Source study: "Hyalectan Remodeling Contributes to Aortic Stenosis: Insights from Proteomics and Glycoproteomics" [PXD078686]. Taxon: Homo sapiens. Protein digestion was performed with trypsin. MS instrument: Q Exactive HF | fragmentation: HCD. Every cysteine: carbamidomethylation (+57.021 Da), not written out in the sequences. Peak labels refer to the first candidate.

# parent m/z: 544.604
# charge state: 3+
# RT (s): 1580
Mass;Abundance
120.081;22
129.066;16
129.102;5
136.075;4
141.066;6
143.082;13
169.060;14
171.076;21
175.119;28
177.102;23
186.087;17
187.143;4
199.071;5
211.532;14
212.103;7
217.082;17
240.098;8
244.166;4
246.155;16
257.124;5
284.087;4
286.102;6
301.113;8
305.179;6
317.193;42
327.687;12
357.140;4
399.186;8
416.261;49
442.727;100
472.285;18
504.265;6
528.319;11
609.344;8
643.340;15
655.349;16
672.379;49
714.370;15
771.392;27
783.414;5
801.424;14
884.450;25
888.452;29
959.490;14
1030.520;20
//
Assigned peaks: 143.082 int(AA), 169.060 b2-NH3+, 175.119 y1+, 186.087 b2+, 199.071 int(SE-H2O), 217.082 int(SE), 246.155 y2+, 257.124 int(QQ), 284.087 b3-NH3+, 301.113 b3+, 317.193 y3+, 416.261 y4+, 655.349 y6-NH3+, 672.379 y6+, 783.414 y7-H2O+, 801.424 y7+, 888.452 y8+, 959.490 y9+, 1030.520 y10+
Rank 1: GQDSTIAASEQQVAAR (0.99)
PTMs: none
Explained intensity: 48%
Cleavages seen: 11 of 15
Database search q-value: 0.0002
Protein: Versican core protein (VCAN, P13611)
Organism: Homo sapiens
Measured neutral mass: 1630.790 Da